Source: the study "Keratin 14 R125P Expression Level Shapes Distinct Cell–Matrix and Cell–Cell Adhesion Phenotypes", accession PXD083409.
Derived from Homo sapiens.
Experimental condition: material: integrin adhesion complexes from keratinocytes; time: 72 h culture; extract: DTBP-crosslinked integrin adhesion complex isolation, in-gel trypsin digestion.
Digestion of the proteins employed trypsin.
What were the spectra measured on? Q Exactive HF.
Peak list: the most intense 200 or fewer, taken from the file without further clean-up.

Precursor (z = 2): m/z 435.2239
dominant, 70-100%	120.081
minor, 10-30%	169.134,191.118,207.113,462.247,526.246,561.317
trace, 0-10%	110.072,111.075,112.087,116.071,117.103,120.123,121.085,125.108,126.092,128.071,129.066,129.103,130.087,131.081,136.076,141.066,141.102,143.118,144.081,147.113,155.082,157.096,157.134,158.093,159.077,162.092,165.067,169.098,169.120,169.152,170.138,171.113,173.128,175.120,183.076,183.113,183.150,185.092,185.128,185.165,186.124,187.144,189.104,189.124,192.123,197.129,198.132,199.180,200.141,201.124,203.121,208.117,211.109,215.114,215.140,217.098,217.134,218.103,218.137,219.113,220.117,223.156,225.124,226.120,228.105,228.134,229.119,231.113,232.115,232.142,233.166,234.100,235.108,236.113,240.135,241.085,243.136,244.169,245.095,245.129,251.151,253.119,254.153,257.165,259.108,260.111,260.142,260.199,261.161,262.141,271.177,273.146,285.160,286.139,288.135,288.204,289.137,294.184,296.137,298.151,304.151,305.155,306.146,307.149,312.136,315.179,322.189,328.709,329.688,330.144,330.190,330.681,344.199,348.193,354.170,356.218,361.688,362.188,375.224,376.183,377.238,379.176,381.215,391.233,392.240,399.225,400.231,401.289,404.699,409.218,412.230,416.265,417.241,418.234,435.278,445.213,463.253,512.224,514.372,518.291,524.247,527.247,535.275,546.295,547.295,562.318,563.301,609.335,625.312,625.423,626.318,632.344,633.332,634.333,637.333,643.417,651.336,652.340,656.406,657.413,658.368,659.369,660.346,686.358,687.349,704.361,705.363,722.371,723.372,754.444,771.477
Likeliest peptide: FPVFM(+15.99)GR
ID confidence: 90%
PTMs: oxidation on M5
Molecular formula: C41H60N10O9S
Precursor mass error: +7.7 ppm
Explained intensity: 50%
Bond coverage: 6 of 6
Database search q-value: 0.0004
Source protein: Plasma protease C1 inhibitor (SERPING1, P05155)
Location: 488-494
Order not fixed by the main ion series: none
Peak identities: 112.087 is imm(R-NH3) | 120.081 is imm(F) | 121.085 is imm(F) iso1 | 158.093 is y1-NH3 | 169.134 is int. PV-CO | 170.138 is int. PV-CO iso1 | 175.120 is y1 | 197.129 is int. PV | 198.132 is int. PV iso1 | 215.114 is y2-NH3 | 217.134 is a2 | 218.137 is a2 iso1 | 232.142 is y2 | 245.129 is b2 | 315.179 is y3-CH4SO | 329.688 is y6-CH4SO++ | 330.190 is y6-CH4SO++ iso1 | 344.199 is b3 | 361.688 is y6++ | 362.188 is y6++ iso1 | 379.176 is y3 | 462.247 is y4-CH4SO | 463.253 is y4-CH4SO iso1 | 526.246 is y4 | 527.247 is y4 iso1 | 561.317 is y5-CH4SO | 562.318 is y5-CH4SO iso1 | 625.312 is y5 | 626.318 is y5 iso1 | 658.368 is y6-CH4SO | 659.369 is y6-CH4SO iso1 | 722.371 is y6 | 723.372 is y6 iso1